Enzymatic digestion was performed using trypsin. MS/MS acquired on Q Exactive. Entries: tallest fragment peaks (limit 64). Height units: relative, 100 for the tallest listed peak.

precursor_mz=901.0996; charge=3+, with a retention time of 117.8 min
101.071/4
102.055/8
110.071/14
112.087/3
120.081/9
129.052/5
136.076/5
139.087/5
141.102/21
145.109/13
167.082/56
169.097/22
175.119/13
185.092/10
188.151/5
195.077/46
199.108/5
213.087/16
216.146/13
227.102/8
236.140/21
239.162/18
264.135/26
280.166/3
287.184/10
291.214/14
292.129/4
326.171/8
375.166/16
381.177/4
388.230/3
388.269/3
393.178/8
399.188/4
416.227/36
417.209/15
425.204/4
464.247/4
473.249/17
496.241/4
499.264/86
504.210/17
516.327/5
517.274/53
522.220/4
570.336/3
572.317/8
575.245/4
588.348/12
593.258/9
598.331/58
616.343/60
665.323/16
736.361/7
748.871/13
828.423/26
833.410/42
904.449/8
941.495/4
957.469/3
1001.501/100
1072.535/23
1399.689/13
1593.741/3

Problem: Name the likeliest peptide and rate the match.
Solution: (+144.10)-AAETVPDLPS(+79.97)PPTEAPAPASNTSTR [confident]

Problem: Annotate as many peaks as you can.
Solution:
* 102.06 = E immonium
* 112.09 = R-NH3 immonium
* 141.10 = AP-CO internal
* 145.11 = whole tag
* 169.10 = AP internal
* 175.12 = y_1
* 185.09 = PD-CO internal
* 188.15 = a_1
* 199.11 = PT internal
* 213.09 = PD internal
* 216.15 = b_1
* 287.18 = b_2
* 326.17 = PDL internal
* 388.23 = a_3
* 399.19 = PTEA internal
* 416.23 = b_3
* 417.21 = y_8++
* 425.20 = PPTE internal
* 464.25 = y_4
* 496.24 = PPTEA internal
* 499.26 = b_4-H2O
* 517.27 = b_4
* 588.35 = a_5
* 598.33 = b_5-H2O
* 616.34 = b_5
* 665.32 = y_6
* 736.36 = y_7
* 748.87 = y_15++
* 828.42 = b_7
* 833.41 = y_8
* 904.45 = y_9
* 1001.50 = y_10
* 1072.54 = y_11

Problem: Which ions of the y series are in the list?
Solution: y1, y4, y6, y7, y8, y9, y10, y11 and y15.

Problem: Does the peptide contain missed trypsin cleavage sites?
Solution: Zero missed sites.

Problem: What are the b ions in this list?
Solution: b1, b2, b3, b4, b5 and b7.